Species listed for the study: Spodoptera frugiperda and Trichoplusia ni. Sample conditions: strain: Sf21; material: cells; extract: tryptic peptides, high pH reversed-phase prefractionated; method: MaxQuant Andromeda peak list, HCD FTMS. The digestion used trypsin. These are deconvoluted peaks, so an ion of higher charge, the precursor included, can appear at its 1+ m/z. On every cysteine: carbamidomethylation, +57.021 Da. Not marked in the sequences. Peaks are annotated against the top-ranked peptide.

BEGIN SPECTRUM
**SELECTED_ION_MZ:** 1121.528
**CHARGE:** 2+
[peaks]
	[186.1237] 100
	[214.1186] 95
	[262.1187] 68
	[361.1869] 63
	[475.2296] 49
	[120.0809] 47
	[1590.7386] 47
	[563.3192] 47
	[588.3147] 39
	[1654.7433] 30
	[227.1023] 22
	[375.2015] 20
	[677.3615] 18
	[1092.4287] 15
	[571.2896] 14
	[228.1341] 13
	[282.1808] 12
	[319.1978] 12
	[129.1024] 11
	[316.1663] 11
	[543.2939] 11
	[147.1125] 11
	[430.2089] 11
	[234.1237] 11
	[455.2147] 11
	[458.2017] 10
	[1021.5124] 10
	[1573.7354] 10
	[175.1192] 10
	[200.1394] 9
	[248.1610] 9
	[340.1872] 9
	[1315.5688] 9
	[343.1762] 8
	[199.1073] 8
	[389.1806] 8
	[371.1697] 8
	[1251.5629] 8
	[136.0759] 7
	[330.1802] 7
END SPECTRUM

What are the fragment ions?
  147.1125 y(1) +K
  248.1610 y(2) +T
  319.1978 y(3) +A
  563.3192 y(5) +PF
  677.3615 y(6) +N
  1315.5688 y(11)
  1654.7433 y(14) +PEI
  214.1186 b(2) +NV
  361.1869 b(3) +F
  475.2296 b(4) +N
  588.3147 b(5) +I
  129.1024 y(1)-H2O
  1021.5124 y(9)-CH4SO
  1251.5629 y(11)-CH4SO
  1590.7386 y(14)-CH4SO
  343.1762 b(3)-H2O
  458.2017 b(4)-NH3
  571.2896 b(5)-NH3
  186.1237 a(2)
  199.1073 PE-CO internal
  200.1394 NI-CO internal
  227.1023 PE internal
  228.1341 NI internal
  234.1237 FN-CO internal
  262.1187 FN internal
  316.1663 PFA internal
  340.1872 IPE internal
  375.2015 FNI internal
  430.2089 NPFA internal
  455.2147 PEID internal
  120.0809 imm. F

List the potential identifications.
1) NVFNIPEIDDM[Oxidation]NFNPFATK: 0.99

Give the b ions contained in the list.
b2, b3, b4 and b5.

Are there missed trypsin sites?
No.

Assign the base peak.
The identity of the m/z 186.1237 peak is a(2): the first 2 residues (NV), charge 1+, minus CO.

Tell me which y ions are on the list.
y1, y2, y3, y5, y6, y11 and y14.